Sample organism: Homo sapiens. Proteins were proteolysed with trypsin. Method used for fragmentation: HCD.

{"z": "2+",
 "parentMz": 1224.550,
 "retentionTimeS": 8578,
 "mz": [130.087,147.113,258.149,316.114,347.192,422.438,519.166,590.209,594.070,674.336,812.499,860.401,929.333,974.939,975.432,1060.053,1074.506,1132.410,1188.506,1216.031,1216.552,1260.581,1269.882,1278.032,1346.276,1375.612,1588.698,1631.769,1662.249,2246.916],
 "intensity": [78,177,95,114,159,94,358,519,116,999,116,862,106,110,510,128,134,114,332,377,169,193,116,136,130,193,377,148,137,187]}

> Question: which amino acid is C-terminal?
It is lysine (K).

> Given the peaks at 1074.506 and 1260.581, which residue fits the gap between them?
The gap is 186.075, which matches tryptophan (W), residue mass 186.079.

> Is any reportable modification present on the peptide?
Yes. To report: cyclisation to pyroglutamate on the N-terminus.

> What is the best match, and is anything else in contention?
[Gln->pyro-Glu]-QYDEALNKQDWVDGEPTEAEK
P(correct): 99%

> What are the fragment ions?
  130.087 y_1-NH3
  147.113 y_1
  258.149 y_2-H2O
  316.114 int DEA
  347.192 y_3
  519.166 b_4
  590.209 b_5
  674.336 y_6
  860.401 y_8
  975.432 y_9
  1074.506 y_10
  1188.506 b_10
  1216.031 precursor-NH3^2+
  1260.581 y_11
  1375.612 y_12
  1588.698 b_13
  1631.769 y_14

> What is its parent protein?
DNA-dependent protein kinase catalytic subunit (PRKDC, P78527), residues 2971 to 2991.

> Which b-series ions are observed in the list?
b4, b5, b10 and b13.

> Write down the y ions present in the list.
y1, y3, y6, y8, y9, y10, y11, y12 and y14.

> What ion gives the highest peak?
At m/z 674.336: y_6, corresponding to the last 6 residues (PTEAEK), charge 1+.